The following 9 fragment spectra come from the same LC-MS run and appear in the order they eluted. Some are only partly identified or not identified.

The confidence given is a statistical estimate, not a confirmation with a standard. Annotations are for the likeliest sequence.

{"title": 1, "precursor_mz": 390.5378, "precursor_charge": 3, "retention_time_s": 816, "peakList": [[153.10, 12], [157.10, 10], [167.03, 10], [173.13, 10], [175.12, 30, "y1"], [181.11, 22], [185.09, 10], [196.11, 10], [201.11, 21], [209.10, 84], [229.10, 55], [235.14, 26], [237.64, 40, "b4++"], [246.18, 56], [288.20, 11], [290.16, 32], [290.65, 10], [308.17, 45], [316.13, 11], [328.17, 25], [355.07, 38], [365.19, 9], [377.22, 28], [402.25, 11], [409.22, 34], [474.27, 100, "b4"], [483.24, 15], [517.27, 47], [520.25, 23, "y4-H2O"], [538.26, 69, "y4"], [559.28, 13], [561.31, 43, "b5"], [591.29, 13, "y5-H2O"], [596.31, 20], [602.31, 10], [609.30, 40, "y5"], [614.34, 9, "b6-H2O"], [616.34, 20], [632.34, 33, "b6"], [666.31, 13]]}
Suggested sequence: KM[Oxidation]VVSASEFR (probable, 85%)

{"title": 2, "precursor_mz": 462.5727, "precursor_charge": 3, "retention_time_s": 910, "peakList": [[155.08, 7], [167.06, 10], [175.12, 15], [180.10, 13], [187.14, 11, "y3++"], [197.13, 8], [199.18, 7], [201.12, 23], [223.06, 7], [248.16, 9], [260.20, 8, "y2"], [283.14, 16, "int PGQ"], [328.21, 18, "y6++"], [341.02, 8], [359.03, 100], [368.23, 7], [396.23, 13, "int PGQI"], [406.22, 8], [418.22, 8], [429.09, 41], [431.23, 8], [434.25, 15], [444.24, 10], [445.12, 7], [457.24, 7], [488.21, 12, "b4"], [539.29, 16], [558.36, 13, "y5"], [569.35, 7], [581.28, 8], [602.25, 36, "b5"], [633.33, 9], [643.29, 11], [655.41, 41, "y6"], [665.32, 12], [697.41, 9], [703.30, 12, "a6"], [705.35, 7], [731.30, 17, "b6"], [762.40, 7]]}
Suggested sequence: SRDENEPGQIIK (confident, 99%)

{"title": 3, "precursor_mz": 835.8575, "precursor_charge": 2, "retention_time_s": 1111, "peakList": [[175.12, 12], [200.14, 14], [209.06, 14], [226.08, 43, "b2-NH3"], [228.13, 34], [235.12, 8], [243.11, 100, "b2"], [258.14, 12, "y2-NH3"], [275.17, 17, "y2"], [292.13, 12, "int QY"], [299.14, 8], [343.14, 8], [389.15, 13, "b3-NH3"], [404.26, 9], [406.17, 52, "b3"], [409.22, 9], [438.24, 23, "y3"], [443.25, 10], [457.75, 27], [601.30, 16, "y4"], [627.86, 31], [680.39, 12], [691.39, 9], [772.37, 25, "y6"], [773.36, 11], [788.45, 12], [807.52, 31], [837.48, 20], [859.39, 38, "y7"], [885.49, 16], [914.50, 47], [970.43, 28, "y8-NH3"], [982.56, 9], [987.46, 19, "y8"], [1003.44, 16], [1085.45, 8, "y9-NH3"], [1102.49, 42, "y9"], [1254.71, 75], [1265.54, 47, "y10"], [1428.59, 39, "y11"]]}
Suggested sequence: NQYYDQSGNYYQK (confident, 99%)

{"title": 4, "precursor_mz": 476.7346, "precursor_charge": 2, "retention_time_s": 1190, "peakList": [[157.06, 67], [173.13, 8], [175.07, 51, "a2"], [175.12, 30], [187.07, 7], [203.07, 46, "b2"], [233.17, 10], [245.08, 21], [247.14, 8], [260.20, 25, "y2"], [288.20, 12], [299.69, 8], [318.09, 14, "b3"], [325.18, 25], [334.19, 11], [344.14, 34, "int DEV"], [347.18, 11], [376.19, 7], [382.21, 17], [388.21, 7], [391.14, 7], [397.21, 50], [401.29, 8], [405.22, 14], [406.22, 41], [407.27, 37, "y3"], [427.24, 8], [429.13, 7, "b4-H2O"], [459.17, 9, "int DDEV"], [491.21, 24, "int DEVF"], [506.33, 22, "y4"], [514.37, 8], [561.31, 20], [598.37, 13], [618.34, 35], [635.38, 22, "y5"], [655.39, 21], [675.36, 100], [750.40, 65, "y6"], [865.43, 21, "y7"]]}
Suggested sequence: SDDEVFIK (confident, 99%)

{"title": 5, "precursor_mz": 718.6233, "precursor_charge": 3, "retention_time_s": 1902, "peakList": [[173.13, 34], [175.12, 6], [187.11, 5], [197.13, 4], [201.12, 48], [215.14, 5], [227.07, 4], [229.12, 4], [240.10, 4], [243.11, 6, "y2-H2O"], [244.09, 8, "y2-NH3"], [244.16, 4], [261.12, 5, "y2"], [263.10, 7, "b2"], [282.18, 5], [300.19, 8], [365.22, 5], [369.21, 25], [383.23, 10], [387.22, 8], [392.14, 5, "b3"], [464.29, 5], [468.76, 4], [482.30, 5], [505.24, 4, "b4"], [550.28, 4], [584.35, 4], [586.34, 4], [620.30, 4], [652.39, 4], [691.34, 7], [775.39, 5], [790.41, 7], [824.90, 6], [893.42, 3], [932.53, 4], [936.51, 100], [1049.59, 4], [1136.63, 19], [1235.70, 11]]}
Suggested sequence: FDELMAAEAEQNGDNEEQN (possible, 60%)

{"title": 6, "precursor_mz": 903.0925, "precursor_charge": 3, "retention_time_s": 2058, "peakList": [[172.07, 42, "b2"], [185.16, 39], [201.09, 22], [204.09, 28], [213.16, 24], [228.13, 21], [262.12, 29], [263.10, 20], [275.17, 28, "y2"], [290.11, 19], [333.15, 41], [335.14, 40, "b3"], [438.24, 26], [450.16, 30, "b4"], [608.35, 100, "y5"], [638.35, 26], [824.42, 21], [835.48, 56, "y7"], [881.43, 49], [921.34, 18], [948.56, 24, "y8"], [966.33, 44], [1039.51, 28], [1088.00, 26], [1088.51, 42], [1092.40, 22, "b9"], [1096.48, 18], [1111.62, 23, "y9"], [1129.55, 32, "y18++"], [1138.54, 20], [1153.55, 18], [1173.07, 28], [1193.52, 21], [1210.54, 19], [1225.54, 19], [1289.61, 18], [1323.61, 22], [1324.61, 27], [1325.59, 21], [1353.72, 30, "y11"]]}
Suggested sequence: NGYDPC[Carbamidomethyl]EQQYVQNYLNLPHVQK (probable, 90%)

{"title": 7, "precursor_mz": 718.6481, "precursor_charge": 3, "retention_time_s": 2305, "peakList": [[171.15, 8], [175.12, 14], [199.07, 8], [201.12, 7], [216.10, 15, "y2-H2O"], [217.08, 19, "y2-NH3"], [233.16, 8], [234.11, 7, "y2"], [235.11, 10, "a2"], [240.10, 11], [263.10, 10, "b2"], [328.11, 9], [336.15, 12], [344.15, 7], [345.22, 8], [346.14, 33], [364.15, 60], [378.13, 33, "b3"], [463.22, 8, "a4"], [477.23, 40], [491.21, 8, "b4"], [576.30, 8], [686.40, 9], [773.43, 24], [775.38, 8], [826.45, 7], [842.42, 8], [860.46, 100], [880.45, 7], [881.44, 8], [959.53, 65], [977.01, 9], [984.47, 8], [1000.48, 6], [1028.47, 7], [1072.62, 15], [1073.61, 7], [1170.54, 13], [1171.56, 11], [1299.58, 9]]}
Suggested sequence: FDDLMAAAAERELGDGEEQS (possible, 60%)

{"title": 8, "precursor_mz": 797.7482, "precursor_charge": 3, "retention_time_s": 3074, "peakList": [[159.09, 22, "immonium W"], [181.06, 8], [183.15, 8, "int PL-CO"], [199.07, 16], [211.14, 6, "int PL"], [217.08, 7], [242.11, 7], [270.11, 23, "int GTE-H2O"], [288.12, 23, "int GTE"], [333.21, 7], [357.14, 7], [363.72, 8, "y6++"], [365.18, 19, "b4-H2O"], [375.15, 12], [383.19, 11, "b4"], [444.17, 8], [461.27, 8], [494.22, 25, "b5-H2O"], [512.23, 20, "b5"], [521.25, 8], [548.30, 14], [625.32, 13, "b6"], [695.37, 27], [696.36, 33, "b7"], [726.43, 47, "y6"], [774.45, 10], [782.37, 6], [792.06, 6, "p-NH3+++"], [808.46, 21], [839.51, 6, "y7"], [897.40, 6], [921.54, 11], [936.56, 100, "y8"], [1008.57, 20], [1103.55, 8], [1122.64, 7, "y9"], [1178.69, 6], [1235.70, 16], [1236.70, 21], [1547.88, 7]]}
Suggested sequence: [Gln->pyro-Glu]-QLGTEIAVTGDNSWPLPVNIQR (probable, 90%)

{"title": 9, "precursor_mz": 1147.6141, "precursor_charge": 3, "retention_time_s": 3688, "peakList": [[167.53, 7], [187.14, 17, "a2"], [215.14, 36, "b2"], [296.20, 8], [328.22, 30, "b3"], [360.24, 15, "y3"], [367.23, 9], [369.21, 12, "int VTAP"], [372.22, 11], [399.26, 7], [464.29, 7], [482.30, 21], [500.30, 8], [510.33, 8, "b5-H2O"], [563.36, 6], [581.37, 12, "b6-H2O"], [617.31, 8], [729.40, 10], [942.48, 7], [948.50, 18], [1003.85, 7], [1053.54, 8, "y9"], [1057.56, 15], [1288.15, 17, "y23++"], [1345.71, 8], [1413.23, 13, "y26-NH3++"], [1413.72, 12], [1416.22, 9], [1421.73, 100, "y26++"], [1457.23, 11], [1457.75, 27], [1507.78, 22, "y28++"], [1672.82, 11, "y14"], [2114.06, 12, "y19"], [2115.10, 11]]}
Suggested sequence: TLLVTAPGLGQYISGAILFEETLYQSTVDGRK (probable, 90%)

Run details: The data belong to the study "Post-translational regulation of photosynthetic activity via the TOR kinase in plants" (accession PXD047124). Biological source: Nicotiana benthamiana. The proteins underwent trypsin digestion. The fragmentation method was HCD, and the measurements were made on Q Exactive.